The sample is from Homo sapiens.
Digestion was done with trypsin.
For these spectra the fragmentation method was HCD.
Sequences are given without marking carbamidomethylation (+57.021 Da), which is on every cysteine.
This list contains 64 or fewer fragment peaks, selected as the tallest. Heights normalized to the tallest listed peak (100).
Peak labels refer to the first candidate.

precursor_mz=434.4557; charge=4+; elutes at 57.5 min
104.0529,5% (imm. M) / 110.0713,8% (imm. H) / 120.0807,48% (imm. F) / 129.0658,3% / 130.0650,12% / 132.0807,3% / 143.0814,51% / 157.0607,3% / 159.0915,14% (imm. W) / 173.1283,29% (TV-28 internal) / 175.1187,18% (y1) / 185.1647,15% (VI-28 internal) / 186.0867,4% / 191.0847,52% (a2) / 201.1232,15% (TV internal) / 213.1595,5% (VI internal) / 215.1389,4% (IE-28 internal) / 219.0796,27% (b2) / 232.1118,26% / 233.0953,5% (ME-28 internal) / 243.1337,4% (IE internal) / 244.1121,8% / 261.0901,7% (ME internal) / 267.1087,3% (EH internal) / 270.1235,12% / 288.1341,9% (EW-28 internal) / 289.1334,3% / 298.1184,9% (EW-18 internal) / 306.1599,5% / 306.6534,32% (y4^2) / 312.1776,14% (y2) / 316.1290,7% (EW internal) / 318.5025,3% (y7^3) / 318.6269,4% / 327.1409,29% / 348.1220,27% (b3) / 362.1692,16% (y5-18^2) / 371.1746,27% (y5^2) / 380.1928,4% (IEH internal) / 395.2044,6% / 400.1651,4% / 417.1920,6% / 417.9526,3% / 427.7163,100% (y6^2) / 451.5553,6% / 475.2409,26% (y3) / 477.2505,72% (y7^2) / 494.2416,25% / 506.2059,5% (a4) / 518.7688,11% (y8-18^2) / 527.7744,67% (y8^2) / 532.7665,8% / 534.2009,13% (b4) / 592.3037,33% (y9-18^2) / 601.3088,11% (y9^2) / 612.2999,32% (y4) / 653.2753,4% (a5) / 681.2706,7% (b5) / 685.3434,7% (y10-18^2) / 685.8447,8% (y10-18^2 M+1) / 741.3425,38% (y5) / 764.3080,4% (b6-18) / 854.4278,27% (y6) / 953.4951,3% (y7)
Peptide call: SMEWFTVIEHYHR, probability 99%
Formula: C80H111N21O21S
Mass error: -2.7 ppm
Explained intensity: 80%
Backbone bonds with an ion: 11 of 12
Source protein: Myosin-binding protein C, slow-type (MYBPC1, Q00872)
Location: 975-987
Order not shown by the fragments: S1-M2